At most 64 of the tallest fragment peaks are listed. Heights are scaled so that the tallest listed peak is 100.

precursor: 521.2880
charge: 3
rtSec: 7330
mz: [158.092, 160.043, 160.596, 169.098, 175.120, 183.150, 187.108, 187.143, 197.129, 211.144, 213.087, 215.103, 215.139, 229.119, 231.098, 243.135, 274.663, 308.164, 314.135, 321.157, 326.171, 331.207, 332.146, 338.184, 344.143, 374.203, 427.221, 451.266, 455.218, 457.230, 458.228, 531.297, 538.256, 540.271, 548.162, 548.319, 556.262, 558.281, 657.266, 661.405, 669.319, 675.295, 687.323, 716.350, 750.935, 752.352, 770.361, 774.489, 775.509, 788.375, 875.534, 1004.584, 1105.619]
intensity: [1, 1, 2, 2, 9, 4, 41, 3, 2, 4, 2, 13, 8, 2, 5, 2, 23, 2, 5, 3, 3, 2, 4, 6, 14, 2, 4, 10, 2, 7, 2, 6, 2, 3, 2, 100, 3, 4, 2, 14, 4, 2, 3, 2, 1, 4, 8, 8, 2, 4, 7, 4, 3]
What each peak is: y1 = 175.120 | y2 = 338.184 | y3 = 451.266 | y4 = 548.319 | y4^2 = 274.663 | y5 = 661.405 | y5^2 = 331.207 | y6 = 774.489 | y7 = 875.534 | y8 = 1004.584 | y9 = 1105.619 | b2 = 215.103 | b3 = 344.143 | b4 = 457.230 | b5 = 558.281 | b6 = 687.323 | b7 = 788.375 | y1-NH3 = 158.092 | y2-NH3 = 321.157 | y4-NH3 = 531.297 | b5-H2O = 540.271 | b6-H2O = 669.319 | b7-H2O = 770.361 | a2 = 187.108 | internal-LP-CO = 183.150 | internal-IT-CO = 187.143 | internal-IT-H2O = 197.129 | internal-LP = 211.144 | internal-TE-H2O = 213.087 | internal-IT = 215.139 | internal-VE = 229.119 | internal-TE = 231.098 | internal-EI = 243.135 | internal-TET-H2O = 314.135 | internal-TET = 332.146
Leading candidate: DVEITETLLPLYR, 99%
Mods: none; Formula: C71H116N16O23; Calculated mass: 1560.8399 Da; Backbone bonds with an ion: 11 of 12; Taxon: Ramazzottius varieornatus; Observed mass: 1560.842 Da; Residues whose order the peaks leave open: D1-V2

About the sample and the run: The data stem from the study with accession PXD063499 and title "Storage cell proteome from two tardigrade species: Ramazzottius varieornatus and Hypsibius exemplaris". Organisms in this study: Ramazzottius varieornatus and Hypsibius exemplaris. Digest: trypsin. The peptide ions were fragmented by HCD; the mass spectrometer was Orbitrap Exploris 480.